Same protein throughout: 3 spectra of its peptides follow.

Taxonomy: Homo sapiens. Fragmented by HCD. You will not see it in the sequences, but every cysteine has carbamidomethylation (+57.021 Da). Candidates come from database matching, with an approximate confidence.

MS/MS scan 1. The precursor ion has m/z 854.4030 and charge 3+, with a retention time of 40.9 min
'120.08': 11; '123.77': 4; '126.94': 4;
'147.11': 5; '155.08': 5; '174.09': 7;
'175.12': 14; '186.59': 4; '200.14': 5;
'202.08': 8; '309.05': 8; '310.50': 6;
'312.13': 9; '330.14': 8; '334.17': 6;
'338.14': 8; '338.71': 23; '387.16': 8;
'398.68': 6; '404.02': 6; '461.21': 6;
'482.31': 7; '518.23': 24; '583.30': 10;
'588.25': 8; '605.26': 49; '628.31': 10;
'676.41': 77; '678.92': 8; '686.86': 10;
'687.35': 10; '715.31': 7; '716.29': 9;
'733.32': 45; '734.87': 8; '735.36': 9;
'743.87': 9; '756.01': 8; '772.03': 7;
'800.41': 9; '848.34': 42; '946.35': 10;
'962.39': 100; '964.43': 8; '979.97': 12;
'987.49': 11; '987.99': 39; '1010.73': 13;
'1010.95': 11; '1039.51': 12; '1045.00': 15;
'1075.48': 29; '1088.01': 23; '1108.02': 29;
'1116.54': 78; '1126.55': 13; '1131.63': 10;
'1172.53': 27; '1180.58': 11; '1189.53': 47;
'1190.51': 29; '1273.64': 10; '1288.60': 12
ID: NSQGSNPVRVSFVNLNDQSGNGDR
Match probability: 0.99
Peak annotations:
  120.08 F immonium
  174.09 y3++
  175.12 y1
  202.08 b2
  312.13 b3-H2O
  330.14 b3
  334.17 int. VSF
  387.16 b4
  461.21 y4
  518.23 y5
  605.26 y6
  628.31 b12-H2O++
  686.86 b13++
  715.31 y7-H2O
  716.29 y7-NH3
  733.32 y7
  734.87 b14-H2O++
  735.36 b14-NH3++
  743.87 b14++
  800.41 b15++
  848.34 y8
  962.39 y9
  987.49 y18++
  1075.48 y10
  1088.01 y20++
  1108.02 b21++
  1116.54 y21++
  1126.55 b11
  1180.58 y22++
  1189.53 y11
  1273.64 b12
  1288.60 y12

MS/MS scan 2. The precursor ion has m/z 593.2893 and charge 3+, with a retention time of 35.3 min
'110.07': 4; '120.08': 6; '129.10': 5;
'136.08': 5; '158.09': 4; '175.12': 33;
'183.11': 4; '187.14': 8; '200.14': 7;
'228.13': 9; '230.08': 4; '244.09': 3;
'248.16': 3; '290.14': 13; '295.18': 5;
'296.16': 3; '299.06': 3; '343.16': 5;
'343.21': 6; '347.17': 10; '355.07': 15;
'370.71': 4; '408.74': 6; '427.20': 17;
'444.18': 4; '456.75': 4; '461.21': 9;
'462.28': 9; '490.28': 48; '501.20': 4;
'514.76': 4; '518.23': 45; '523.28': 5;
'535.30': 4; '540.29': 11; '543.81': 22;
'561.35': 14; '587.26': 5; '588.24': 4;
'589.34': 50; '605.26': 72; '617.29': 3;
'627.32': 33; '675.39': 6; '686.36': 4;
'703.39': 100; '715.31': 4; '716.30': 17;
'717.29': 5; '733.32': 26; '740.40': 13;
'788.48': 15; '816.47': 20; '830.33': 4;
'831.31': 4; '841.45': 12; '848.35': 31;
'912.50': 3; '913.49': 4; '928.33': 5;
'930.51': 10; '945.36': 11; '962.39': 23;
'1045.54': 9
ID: RVSFVNLNDQSGNGDR
Match probability: 0.99
Peak annotations:
  120.08 b2-NH3++
  158.09 y1-NH3
  175.12 y1
  200.14 int. NL-CO
  228.13 int. NL
  230.08 int. ND
  244.09 int. DQ
  290.14 y2
  295.18 b5++
  343.16 int. LND
  343.21 b3
  347.17 y3
  408.74 b7++
  444.18 y4-NH3
  461.21 y4
  462.28 a4
  490.28 b4
  501.20 y5-NH3
  514.76 b9-NH3++
  518.23 y5
  523.28 b9++
  561.35 a5
  588.24 y6-NH3
  589.34 b5
  605.26 y6
  675.39 a6
  686.36 b6-NH3
  703.39 b6
  715.31 y7-H2O
  716.30 y7-NH3
  733.32 y7
  788.48 a7
  816.47 b7
  830.33 y8-H2O
  848.35 y8
  912.50 b8-H2O
  913.49 b8-NH3
  930.51 b8
  945.36 y9-NH3
  962.39 y9
  1045.54 b9

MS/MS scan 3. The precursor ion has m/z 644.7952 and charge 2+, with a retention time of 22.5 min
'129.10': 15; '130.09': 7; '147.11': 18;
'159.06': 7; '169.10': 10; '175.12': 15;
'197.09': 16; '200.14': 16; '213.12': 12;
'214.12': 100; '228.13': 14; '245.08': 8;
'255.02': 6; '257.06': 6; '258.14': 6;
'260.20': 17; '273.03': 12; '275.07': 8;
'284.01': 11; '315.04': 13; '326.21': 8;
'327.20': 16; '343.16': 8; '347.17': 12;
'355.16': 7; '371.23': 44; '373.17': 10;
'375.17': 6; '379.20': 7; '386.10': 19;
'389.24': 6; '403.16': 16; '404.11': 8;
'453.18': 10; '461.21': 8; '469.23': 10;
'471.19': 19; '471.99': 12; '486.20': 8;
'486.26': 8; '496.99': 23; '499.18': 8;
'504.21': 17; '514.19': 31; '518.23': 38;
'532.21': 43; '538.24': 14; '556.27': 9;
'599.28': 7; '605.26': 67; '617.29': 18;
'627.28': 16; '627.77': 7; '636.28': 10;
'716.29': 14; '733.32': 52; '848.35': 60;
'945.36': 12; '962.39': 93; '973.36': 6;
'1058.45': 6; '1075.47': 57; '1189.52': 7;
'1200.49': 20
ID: VNLNDQSGNGDR
Match probability: 0.99
Peak annotations:
  175.12 y1
  197.09 b2-NH3
  200.14 int. NL-CO
  214.12 b2
  228.13 int. NL
  327.20 b3
  343.16 int. LND
  347.17 y3
  461.21 y4
  518.23 y5
  538.24 y10++
  556.27 b5
  605.26 y6
  636.28 precursor-NH3++
  716.29 y7-NH3
  733.32 y7
  848.35 y8
  945.36 y9-NH3
  962.39 y9
  1058.45 y10-NH3
  1075.47 y10
  1189.52 y11

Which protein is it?
WD repeat-containing protein 20 (WDR20, Q8TBZ3).

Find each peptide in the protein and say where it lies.
NSQGSNPVRVSFVNLNDQSGNGDR (41-64), RVSFVNLNDQSGNGDR (49-64), VNLNDQSGNGDR (53-64).

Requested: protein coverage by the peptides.
Of the 569 residues in the protein, the peptides cover 24, or 4%.